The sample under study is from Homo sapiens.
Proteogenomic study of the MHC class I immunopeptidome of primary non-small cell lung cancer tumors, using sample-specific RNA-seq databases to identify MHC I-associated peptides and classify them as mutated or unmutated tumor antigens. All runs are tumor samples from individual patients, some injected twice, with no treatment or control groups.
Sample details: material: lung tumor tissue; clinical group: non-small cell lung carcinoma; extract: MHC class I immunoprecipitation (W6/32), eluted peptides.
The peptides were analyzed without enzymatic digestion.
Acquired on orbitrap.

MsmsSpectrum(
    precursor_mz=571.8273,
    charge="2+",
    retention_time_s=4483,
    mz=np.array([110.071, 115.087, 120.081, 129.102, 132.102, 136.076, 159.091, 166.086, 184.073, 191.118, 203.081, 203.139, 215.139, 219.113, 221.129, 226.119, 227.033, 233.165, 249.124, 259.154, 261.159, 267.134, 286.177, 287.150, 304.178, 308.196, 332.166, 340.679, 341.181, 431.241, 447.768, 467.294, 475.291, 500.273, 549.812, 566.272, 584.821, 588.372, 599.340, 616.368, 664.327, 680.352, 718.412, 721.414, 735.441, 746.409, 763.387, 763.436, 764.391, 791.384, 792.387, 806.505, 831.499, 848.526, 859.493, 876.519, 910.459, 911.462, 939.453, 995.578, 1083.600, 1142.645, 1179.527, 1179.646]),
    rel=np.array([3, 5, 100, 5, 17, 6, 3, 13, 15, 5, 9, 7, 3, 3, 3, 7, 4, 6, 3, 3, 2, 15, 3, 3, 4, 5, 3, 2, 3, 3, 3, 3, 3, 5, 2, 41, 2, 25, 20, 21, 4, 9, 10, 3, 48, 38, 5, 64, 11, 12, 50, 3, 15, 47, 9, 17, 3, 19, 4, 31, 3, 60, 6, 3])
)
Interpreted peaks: 166.086: y1 +F, 267.134: y2 +T, 259.154: b4^2+, 616.368: b5 +V, 763.436: b6 +F, 876.519: b7 +I, 249.124: y2-18, 500.273: b4-17, 599.340: b5-17, 746.409: b6-17, 859.493: b7-17, 588.372: a5, 735.441: a6, 848.526: a7, 1142.645: precursor, 120.081: imm. F
Call: RRGFVFITF, 99%
Molecular formula: C56H83N15O11 | Intensity explained: 56% | Backbone bonds with an ion: 5 of 8 | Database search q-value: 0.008